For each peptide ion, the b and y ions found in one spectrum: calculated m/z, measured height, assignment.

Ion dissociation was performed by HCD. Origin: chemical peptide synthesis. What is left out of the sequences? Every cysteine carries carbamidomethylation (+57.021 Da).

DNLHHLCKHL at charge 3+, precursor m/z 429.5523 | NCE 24
529.290/1.000 y_8(2+);472.748/0.940 y_7(2+);230.077/0.460 b_2;404.218/0.330 y_6(2+)
269.161/0.220 y_2;578.277/0.200 b_9(2+);132.102/0.190 y_1;509.748/0.180 b_8(2+)
335.689/0.140 y_5(2+);586.311/0.140 y_9(2+);557.286/0.100 y_4;670.370/0.080 y_5
480.220/0.070 b_4;617.279/0.070 b_5;807.429/0.070 y_6;309.143/0.030 b_5(2+)
343.161/0.030 b_3;365.685/0.030 b_6(2+);1018.489/0.030 b_8;279.147/0.020 y_4(2+)
397.256/0.020 y_3;445.701/0.020 b_7(2+);730.363/0.020 b_6;890.394/0.020 b_7

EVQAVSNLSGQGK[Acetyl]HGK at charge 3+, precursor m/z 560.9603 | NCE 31
577.799/1.000 y_11(2+);840.432/0.720 y_8;662.852/0.590 y_13(2+);627.333/0.490 y_12(2+)
753.400/0.410 y_7;726.881/0.230 y_14(2+);568.320/0.200 y_5;841.441/0.170 b_8
341.193/0.160 y_3;420.720/0.150 y_8(2+);477.262/0.150 y_9(2+);953.516/0.150 y_9
534.283/0.140 y_10(2+);1154.591/0.140 y_11;204.134/0.110 y_2;1067.559/0.090 y_10
229.118/0.080 b_2;357.177/0.080 b_3;696.379/0.080 y_6;147.113/0.070 y_1
428.214/0.030 b_4

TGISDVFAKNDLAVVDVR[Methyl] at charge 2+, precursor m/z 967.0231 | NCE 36
288.203/1.000 y_2;1014.558/0.230 y_9;1213.690/0.190 y_11;1142.653/0.170 y_10
189.135/0.160 y_1;785.488/0.160 y_7;1360.758/0.150 y_12;474.219/0.140 b_5
900.515/0.090 y_8;272.160/0.080 b_3;672.404/0.080 y_6;573.288/0.050 b_6
403.230/0.040 y_3;502.298/0.040 y_4;601.367/0.040 y_5;159.076/0.030 b_2
359.193/0.030 b_4;680.883/0.020 y_12(2+);720.356/0.020 b_7;1148.558/0.020 b_11
1459.827/0.020 y_13;791.393/0.010 b_8;831.446/0.010 y_15(2+)

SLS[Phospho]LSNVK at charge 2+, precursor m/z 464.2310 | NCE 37
447.256/1.000 y_4;147.113/0.760 y_1;201.123/0.560 b_2;246.181/0.430 y_2
560.340/0.390 y_5;360.224/0.370 y_3;727.339/0.150 y_6;368.122/0.060 b_3

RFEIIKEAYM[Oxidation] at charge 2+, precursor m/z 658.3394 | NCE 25
659.388/1.000 b_5;329.117/0.690 y_2;987.562/0.650 b_8;166.053/0.630 y_1
575.816/0.570 b_9(2+);787.482/0.550 b_6;916.525/0.470 b_7;1150.625/0.360 b_9
657.291/0.290 y_5;546.303/0.280 b_4;494.285/0.270 b_8(2+);400.154/0.230 y_3
433.219/0.190 b_3;529.196/0.160 y_4;883.459/0.090 y_7;458.766/0.070 b_7(2+)
770.375/0.070 y_6

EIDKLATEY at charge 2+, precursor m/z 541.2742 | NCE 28
182.081/1.000 y_1;839.415/0.330 y_7;900.467/0.100 b_8;311.124/0.070 y_2
412.171/0.070 y_3;670.377/0.070 b_6;724.388/0.070 y_6;771.425/0.060 b_7
243.134/0.050 b_2;599.340/0.040 b_5